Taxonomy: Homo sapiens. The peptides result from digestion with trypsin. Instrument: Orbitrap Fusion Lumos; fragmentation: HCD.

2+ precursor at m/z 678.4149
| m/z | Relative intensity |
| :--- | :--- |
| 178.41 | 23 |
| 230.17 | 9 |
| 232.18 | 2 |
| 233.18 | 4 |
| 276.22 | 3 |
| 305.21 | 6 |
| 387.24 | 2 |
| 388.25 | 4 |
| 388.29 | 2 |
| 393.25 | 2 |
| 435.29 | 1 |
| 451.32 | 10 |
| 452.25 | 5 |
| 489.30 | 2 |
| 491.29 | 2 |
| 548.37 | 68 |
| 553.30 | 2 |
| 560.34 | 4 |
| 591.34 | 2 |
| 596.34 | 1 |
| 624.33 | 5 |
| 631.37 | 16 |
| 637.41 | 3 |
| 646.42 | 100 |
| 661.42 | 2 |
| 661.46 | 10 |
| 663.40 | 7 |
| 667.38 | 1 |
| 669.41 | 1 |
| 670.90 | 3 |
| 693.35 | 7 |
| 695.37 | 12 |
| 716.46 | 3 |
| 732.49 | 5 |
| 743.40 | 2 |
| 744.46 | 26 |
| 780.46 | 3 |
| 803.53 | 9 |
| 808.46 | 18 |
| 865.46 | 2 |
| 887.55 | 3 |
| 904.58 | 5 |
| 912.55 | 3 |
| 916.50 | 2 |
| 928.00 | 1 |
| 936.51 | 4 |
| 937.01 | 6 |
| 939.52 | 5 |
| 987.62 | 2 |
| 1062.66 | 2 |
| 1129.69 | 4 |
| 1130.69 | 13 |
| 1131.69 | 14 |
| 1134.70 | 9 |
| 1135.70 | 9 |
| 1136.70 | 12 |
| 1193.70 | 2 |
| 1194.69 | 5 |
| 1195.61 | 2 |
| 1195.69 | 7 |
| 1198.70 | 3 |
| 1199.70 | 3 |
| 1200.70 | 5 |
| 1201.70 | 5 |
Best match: [TMTpro]-M[Oxidation]TAALPK[TMTpro] [high, 99%]
Mods: a TMTpro tag on the N-terminus, oxidation on M1 and a TMTpro tag on K7; Formula: C48[13C]14H108N10[15N]4O16S; Matched intensity: 61%; Bonds covered: 6 of 6; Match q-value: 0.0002; From protein: Neuroendocrine convertase 1 (PCSK1, P29120); Residues: 137-143; Species: Homo sapiens; Observed mass: 1354.815 Da; Stretches of unproven order: none
Annotated peaks: 305.21 -> tag ion | 451.32 -> y1+ | 452.25 -> b1+ | 489.30 -> b2-CH4SO+ | 548.37 -> y2+ | 553.30 -> b2+ | 560.34 -> b3-CH4SO+ | 596.34 -> a3+ | 624.33 -> b3+ | 631.37 -> b4-CH4SO+ | 646.42 -> parent-CH4SO++ | 661.46 -> y3+ | 667.38 -> a4+ | 669.41 -> parent-H2O++ | 695.37 -> b4+ | 732.49 -> y4+ | 744.46 -> b5-CH4SO+ | 780.46 -> a5+ | 803.53 -> y5+ | 808.46 -> b5+ | 887.55 -> y6-NH3+ | 904.58 -> y6+